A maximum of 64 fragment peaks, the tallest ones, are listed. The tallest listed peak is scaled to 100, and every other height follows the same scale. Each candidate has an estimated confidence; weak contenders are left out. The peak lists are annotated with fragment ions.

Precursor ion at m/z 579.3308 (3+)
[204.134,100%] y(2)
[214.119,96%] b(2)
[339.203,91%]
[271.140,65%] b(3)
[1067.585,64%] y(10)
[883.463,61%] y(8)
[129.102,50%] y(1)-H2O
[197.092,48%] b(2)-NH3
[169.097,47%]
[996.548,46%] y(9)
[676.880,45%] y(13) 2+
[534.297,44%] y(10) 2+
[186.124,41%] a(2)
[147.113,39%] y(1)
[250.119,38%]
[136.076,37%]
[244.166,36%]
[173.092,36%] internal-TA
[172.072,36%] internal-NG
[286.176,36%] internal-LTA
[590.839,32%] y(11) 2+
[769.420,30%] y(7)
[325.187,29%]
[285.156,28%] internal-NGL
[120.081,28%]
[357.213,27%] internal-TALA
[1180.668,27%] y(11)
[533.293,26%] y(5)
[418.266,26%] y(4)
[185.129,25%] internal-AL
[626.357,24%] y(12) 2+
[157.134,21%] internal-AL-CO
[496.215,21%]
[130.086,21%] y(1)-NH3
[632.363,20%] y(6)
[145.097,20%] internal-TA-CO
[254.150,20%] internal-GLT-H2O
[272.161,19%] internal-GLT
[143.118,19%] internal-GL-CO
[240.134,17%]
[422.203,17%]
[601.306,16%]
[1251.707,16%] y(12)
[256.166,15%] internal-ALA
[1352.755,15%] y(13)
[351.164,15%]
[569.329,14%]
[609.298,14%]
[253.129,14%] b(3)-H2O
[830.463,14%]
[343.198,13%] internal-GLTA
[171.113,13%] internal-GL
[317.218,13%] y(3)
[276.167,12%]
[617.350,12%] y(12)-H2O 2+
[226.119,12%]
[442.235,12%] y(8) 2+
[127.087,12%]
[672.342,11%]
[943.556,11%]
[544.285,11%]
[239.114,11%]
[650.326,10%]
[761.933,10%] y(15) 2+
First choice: VNGLTALAINHVDTIGK [almost certain]
Modified residues: none
Molecular formula: C76H130N22O24
Theoretical neutral mass: 1734.9628 Da
Precursor mass error: +4.5 ppm
From protein: Adenylosuccinate synthetase (purA, A3DK09)
Stretches of unproven order: V1-N2

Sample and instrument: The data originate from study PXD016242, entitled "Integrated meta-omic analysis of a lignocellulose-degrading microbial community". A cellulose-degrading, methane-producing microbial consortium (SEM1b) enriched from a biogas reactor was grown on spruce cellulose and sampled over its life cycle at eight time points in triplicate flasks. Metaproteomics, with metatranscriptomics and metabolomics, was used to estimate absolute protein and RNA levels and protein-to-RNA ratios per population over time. Sample conditions: organism: SEM1b microbial consortium (Ruminiclostridium thermocellum, Coprothermobacter proteolyticus, Methanothermobacter thermautotrophicus and others); material: cells from culture; medium: spruce cellulose medium; time: 23 h. Proteolysis: trypsin. Mass spectrometer: Q Exactive. Fragmentation method: HCD.